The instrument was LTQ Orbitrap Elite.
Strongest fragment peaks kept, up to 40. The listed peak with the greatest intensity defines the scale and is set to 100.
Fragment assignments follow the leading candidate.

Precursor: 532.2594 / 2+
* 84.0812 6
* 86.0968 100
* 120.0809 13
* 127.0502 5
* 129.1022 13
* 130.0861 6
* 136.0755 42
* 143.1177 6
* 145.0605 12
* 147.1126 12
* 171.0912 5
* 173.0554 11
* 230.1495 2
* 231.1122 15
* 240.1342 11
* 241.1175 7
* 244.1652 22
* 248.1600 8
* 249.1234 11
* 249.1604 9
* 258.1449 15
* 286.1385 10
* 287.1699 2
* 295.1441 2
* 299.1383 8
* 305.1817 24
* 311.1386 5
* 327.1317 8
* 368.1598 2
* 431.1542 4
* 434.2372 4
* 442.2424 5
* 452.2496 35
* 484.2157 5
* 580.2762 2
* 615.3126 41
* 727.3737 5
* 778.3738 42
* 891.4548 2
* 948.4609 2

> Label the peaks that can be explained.
147.1126 [y1 +K]; 248.1600 [y2 +T]; 305.1817 [y3 +G]; 452.2496 [y4 +F]; 615.3126 [y5 +Y]; 778.3738 [y6 +Y]; 891.4548 [y7 +L]; 173.0554 [b2 +N(deam)G]; 286.1385 [b3 +L]; 129.1022 [y1-H2O]; 130.0861 [y1-NH3]; 230.1495 [y2-H2O]; 287.1699 [y3-H2O]; 434.2372 [y4-H2O]; 145.0605 [a2]; 258.1449 [a3]; 299.1383 [internal YY-CO]; 311.1386 [internal YF]; 327.1317 [internal YY]; 368.1598 [internal YFG]; 84.0812 [imm K-NH3]; 86.0968 [imm L/I]; 120.0809 [imm F]; 136.0755 [imm Y]

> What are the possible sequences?
N(deam)GLYYFGTK
Confidence in the match: 99%

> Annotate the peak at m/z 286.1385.
The m/z 286.1385 peak is b3, meaning the first 3 residues (NGL), charge 1+.

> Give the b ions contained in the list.
b2 and b3.

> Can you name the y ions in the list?
y1, y2, y3, y4, y5, y6 and y7.